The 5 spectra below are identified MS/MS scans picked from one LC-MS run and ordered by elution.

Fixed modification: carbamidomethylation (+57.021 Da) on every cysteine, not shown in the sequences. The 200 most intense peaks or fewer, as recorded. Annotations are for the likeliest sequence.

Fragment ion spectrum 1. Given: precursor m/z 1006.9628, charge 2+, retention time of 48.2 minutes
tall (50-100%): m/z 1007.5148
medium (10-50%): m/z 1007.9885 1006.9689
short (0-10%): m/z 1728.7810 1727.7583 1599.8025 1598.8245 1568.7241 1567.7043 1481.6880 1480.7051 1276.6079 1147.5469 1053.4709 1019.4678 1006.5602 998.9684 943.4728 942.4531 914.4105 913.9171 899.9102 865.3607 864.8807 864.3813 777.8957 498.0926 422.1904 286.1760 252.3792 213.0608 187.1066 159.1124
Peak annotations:
1019.4678  y8+
1147.5469  y9+ +K
1276.6079  y10+ +E
1480.7051  y12+ +GF
1567.7043  y13+ +S
1727.7583  y14+ +C
864.3813  y14++
913.9171  y15++ +V
187.1066  b2+ +SV
286.1760  b3+ +V
159.1124  a2+
1006.9689  precursor++
864.8807  y14++ isotope
914.4105  y15++ isotope
Likeliest peptide: SVVCSGFEKEEEENLTR (strong)
Theoretical neutral mass: 2011.9157 Da
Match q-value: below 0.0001

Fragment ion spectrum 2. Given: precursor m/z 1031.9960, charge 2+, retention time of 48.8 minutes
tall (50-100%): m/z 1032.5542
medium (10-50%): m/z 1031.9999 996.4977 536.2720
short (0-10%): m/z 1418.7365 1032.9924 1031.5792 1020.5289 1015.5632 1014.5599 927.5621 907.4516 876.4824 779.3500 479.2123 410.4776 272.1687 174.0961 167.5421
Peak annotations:
536.2720  y4+
779.3500  y6+ +NE
907.4516  y7+ +K
1020.5289  y8+ +L
1418.7365  y12+
1031.9999  precursor++
Likeliest peptide: NETGGGEGIEVLKNEPYEK (strong)
Theoretical neutral mass: 2061.9855 Da
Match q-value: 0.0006

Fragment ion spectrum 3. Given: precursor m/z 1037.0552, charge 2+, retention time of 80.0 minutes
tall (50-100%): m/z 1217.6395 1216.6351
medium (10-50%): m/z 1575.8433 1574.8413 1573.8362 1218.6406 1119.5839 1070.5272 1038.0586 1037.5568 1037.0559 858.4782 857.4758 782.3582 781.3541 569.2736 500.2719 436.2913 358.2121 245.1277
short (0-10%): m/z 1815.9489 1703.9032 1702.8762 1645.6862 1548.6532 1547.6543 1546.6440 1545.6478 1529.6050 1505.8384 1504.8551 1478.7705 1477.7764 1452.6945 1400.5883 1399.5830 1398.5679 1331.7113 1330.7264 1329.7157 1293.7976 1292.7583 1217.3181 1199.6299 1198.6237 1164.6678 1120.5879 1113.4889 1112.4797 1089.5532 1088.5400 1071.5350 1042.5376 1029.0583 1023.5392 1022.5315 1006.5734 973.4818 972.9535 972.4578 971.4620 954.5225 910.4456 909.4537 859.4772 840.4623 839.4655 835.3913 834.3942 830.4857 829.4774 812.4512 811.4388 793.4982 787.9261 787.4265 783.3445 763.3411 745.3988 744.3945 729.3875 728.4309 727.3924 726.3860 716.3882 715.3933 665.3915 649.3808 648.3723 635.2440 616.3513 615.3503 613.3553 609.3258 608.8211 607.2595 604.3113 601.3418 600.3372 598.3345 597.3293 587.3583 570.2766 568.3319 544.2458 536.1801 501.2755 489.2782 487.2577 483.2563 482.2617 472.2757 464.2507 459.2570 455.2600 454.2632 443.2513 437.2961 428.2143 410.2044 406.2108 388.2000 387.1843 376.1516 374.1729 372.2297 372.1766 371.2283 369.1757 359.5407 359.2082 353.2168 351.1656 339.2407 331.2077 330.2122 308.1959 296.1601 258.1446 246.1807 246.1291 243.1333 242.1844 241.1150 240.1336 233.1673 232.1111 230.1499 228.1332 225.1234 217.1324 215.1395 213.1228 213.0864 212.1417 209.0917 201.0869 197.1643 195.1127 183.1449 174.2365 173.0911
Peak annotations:
246.1807  y2+ +VK
406.2108  y3+ +C
569.2736  y4+ +Y
781.3541  y6+ +PD
909.4537  y7+ +K
1022.5315  y8+ +L
1119.5839  y9+ +P
1216.6351  y10+ +P
608.8211  y10++
1329.7157  y11+ +L
1573.8362  y13+ +PF
787.4265  y13++
1702.8762  y14+ +E
1815.9489  y15+ +I
258.1446  b2+ +KE
371.2283  b3+ +I
500.2719  b4+ +E
597.3293  b5+ +P
744.3945  b6+ +F
857.4758  b7+ +L
954.5225  b8+ +P
1164.6678  b10+ +PL
1292.7583  b11+ +K
1504.8551  b13+ +PD
388.2000  y3-H2O+
763.3411  y6-H2O+
1198.6237  y10-H2O+
240.1336  b2-H2O+
241.1150  b2-NH3+
353.2168  b3-H2O+
482.2617  b4-H2O+
726.3860  b6-H2O+
839.4655  b7-H2O+
230.1499  a2+
472.2757  a4+
829.4774  a7+
1037.0559  precursor++
195.1127  internal PP
213.0864  internal PD
215.1395  internal EI-CO
217.1324  internal PF-CO
225.1234  internal EI-H2O
242.1844  internal LK
243.1333  internal EI
245.1277  internal PF
308.1959  internal LPP
339.2407  internal PLK
358.2121  internal PFL
372.1766  internal EIE
374.1729  internal EPF
376.1516  internal PDY
436.2913  internal PPLK
454.2632  internal LKPD
487.2577  internal IEPF
536.1801  internal PDYC
635.2440  internal PDYCV
648.3723  internal PPLKPD
246.1291  internal PF isotope
372.2297  b3+ isotope
437.2961  internal PPLK isotope
501.2755  b4+ isotope
570.2766  y4+ isotope
598.3345  b5+ isotope
609.3258  y10++ isotope
649.3808  internal PPLKPD isotope
745.3988  b6+ isotope
782.3582  y6+ isotope
787.9261  y13++ isotope
830.4857  a7+ isotope
840.4623  b7-H2O+ isotope
858.4782  b7+ isotope
859.4772  b7+ 2nd isotope
1023.5392  y8+ isotope
1037.5568  precursor++ isotope
1038.0586  precursor++ 2nd isotope
1120.5879  y9+ isotope
1199.6299  y10-H2O+ isotope
1217.6395  y10+ isotope
1218.6406  y10+ 2nd isotope
1330.7264  y11+ isotope
1574.8413  y13+ isotope
1575.8433  y13+ 2nd isotope
Likeliest peptide: KEIEPFLPPLKPDYCVK (very strong)
Theoretical neutral mass: 2072.1016 Da
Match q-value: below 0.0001

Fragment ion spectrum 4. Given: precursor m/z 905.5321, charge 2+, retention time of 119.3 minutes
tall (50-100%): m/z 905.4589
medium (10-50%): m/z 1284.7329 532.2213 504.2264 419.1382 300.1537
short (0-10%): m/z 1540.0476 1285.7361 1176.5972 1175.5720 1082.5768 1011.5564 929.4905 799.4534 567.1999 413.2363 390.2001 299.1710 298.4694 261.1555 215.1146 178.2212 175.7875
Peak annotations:
799.4534  y7+
1284.7329  y11+
300.1537  b3+ +EAV
413.2363  b4+ +I
929.4905  y8-NH3+
1285.7361  y11+ isotope
Likeliest peptide: EAVILPIKFPHLFTGK (strong)
Theoretical neutral mass: 1809.0553 Da
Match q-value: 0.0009

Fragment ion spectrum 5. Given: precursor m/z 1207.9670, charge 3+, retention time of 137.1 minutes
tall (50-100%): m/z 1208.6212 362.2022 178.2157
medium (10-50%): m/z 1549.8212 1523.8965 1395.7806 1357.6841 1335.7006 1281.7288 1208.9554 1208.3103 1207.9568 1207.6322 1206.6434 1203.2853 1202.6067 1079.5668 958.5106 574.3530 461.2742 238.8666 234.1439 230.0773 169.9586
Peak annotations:
234.1439  y2+ +SK
362.2022  y4+ +GA
461.2742  y5+ +V
574.3530  y6+ +L
1335.7006  y12+
1549.8212  y14+ +TL
230.0773  b3+ +DGG
958.5106  b9+
1281.7288  b12+ +PLL
1395.7806  b13+ +N
1523.8965  b14+ +K
Likeliest peptide: DGGAQLLFRPLLNKYEQETLENQNLYLVGASK (strong)
Theoretical neutral mass: 3620.8839 Da
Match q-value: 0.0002

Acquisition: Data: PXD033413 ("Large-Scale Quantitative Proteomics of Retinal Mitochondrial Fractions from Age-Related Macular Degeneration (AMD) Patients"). Taxonomy: Homo sapiens. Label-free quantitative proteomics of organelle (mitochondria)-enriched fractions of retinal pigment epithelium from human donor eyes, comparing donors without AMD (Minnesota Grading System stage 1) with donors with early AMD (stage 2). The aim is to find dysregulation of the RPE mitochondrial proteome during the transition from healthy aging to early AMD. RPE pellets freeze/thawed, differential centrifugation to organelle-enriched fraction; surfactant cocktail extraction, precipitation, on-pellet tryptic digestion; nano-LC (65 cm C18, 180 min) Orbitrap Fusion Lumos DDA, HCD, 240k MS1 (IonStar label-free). Sample details: material: retinal pigment epithelium, organelle-enriched fraction; clinical group: early AMD (Minnesota Grading System stage 2). The sample was digested using trypsin. Acquisition was done on Orbitrap Fusion Lumos.